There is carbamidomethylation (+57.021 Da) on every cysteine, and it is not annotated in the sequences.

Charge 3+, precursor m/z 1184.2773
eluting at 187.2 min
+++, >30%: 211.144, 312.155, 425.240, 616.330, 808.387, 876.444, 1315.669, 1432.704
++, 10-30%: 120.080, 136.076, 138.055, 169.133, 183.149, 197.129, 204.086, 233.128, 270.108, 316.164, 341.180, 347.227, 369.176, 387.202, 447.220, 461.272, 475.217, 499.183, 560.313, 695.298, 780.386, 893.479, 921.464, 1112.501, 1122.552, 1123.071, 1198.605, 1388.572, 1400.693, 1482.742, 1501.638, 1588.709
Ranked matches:
- LPVDYYGIPFAAPTALASRDGSLANNPYPGDVTK: 90%
Modifications: none; Molecular formula: C162H244N40O50; From protein: Ubiquitin-associated protein 2 (UBAP2, Q5T6F2); Protein positions: 835-868; Observed mass: 3549.810 Da; Stretches of unproven order: L1-P2, V3-D4, P9-A12, P13-D20, G21-N26, P27-Y28, P29-D31, V32-K34
Fragment ions:
120.080 → imm(F)
136.076 → imm(Y)
169.133 → internal-PV-CO
183.149 → a2
197.129 → internal-PV
211.144 → b2
270.108 → internal-PGD
312.155 → internal-PVD
316.164 → internal-PFA
341.180 → internal-AAPT
347.227 → y3
369.176 → internal-PGDV
387.202 → internal-PFAA
425.240 → b4
475.217 → internal-PVDY
499.183 → internal-DYYG
616.330 → y6
695.298 → internal-PVDYYG
780.386 → a7
808.387 → b7
876.444 → y8
893.479 → a8
921.464 → b8
1122.552 → y22^2
1123.071 → b22-H2O^2
1315.669 → y26^2
1400.693 → y28^2
1432.704 → y14

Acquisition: Sample from Homo sapiens. The peptides result from digestion with trypsin. Fragmentation: HCD.